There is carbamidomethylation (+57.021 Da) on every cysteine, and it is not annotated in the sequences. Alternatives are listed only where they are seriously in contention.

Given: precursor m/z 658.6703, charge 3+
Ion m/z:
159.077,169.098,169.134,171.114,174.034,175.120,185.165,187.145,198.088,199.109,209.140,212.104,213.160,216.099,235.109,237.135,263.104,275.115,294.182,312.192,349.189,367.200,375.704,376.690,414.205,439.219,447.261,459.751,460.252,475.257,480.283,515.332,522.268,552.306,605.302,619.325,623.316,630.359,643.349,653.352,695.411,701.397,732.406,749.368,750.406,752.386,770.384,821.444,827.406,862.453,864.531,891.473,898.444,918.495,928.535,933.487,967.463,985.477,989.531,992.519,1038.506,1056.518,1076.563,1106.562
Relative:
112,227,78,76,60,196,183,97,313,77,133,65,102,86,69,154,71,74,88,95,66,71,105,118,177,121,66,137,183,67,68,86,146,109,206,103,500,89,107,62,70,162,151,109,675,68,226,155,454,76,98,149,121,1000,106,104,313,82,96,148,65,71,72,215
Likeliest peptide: HVGIDTFGASAPAPTLYEK (near certain)
Modified residues: none
Elemental formula: C90H136N22O28
Monoisotopic mass: 1972.9894 Da
Precursor mass error: -0.2 ppm
Intensity explained: 69%
Cleavages seen: 13 of 18
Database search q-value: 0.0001
Source protein: transketolase (CHLRE_02g080200v5, A8IAN1)
Order taken from the database: H1-V2, G3-D5, Y17-K19
Fragment matches: 918.50 = y8+ | 750.41 = y6+ | 623.32 = b6+ | 827.41 = b8+ | 198.09 = GAS-H2O internal | 967.46 = b10-H2O+ | 169.10 = AP internal | 770.38 = b7+ | 605.30 = b6-H2O+ | 414.21 = b8++ | 821.44 = y7+ | 237.14 = b2+ | 522.27 = b5+ | 459.75 = y8++ | 209.14 = a2+ | 439.22 = y3+ | 898.44 = b9+ | 376.69 = b7-H2O++ | 159.08 = AS internal | 552.31 = y4+ | 643.35 = PAPTLY internal | 375.70 = y6++ | 989.53 = y9+ | 312.19 = PTL internal | 294.18 = PTL-H2O internal | 216.10 = GAS internal | 985.48 = b10+ | 199.11 = PT internal | 171.11 = GI internal | 1076.56 = y10+ | 1056.52 = b11+ | 367.20 = PAPT internal | 480.28 = PAPTL internal | 475.26 = PTLY internal | 1038.51 = b11-H2O+ | 653.35 = y5+

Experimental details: Taxonomy: Chlamydomonas reinhardtii. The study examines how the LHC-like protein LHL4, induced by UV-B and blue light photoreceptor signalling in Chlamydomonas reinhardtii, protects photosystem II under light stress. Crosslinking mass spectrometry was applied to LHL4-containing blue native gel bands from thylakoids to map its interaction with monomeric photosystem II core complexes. Enzymatic digestion was performed using trypsin. The instrument was Orbitrap Exploris 480.